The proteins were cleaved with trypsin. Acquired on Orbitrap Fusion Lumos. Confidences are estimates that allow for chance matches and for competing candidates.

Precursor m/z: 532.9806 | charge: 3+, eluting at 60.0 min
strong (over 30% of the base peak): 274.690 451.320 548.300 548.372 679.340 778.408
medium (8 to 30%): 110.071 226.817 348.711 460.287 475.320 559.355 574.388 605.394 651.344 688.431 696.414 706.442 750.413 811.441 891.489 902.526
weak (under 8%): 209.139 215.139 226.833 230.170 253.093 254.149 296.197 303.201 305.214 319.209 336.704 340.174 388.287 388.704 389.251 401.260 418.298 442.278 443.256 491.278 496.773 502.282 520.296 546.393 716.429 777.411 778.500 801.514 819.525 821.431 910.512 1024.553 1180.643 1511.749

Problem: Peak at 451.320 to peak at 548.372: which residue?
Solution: Observed difference: 97.052. Matching residue: proline (P). Residue mass: 97.053.

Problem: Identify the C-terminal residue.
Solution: Lysine (K).

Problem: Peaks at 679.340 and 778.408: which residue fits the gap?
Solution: The gap is 99.068, which matches valine (V), residue mass 99.068.

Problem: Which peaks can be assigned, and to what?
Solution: 451.320 y1 +K[+304.2071]; 548.372 y2 +P; 274.690 y2++; 605.394 y3 +G; 303.201 y3++; 706.442 y4 +T; 819.525 y5 +L; 491.278 b2 +[+304.2071]-GE; 548.300 b3 +G; 679.340 b4 +M; 778.408 b5 +V; 891.489 b6 +L; 688.431 y4-H2O; 801.514 y5-H2O; 401.260 y5-H2O++; 651.344 a4; 750.413 a5; 215.139 internal LT; 305.214 tag ion

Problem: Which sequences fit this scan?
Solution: [+304.2071]-GEGMVLTGPK[+304.2071] (very strong)

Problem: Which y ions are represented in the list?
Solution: y1, y2, y3, y4 and y5.

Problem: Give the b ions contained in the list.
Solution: b2, b3, b4, b5 and b6.

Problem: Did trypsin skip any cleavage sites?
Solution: None present.

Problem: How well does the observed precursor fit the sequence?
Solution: The calculated m/z is 532.9807, so the error is -0.1 ppm.